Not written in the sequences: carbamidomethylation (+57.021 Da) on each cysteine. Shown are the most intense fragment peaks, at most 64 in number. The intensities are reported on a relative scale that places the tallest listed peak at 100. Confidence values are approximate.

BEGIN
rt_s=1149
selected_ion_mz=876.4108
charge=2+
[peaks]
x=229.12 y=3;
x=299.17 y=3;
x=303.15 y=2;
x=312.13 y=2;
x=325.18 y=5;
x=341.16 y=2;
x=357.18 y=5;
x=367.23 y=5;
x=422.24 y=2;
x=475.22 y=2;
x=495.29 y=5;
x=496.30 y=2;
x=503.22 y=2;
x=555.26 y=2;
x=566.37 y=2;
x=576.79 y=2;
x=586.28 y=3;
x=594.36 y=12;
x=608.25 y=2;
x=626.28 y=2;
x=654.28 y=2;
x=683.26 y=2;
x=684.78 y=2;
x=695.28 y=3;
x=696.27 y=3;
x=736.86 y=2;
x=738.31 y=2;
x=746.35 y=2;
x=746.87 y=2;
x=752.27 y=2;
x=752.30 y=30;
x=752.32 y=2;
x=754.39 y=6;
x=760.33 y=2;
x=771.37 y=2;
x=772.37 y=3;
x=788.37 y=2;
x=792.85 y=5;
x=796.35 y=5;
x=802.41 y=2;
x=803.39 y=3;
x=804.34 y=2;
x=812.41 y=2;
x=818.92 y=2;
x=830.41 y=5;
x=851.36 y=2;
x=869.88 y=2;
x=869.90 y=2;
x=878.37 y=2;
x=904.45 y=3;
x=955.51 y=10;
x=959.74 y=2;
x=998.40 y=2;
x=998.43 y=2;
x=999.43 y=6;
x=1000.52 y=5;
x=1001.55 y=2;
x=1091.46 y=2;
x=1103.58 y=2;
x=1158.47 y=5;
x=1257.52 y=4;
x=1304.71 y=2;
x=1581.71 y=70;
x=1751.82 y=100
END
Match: GLPVQVCFVGSCTN[+0.9840]GR
ID confidence: 90%
Modified residues: deamidation on N14 | Elemental formula: C73H118N22O24S2 | Monoisotopic mass: 1750.8131 Da | Precursor error: -3.4 ppm | Backbone bonds with an ion: 9 of 15 | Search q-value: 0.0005
Interpreted peaks:
ion	m/z
y5	608.25
y6	695.28
y7	752.30
y8	851.36
y9	998.43
y10	1158.47
y11	1257.52
y14	1581.71
b4	367.23
b5	495.29
b6	594.36
b7	754.39
b9	1000.52
y12-NH3^2+	684.78
parent	1751.82
internal-PVQ	325.18

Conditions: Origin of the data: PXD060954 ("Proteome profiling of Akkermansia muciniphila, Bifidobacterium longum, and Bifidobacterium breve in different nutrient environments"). The sample derives from Akkermansia muciniphila ATCC BAA-835. Conditions of this sample: strain: ATCC BAA-835; treatment: monoculture; medium: BHI base medium; material: cell pellet; time: 24 h. Digested with trypsin. The peptides were measured on timsTOF Pro.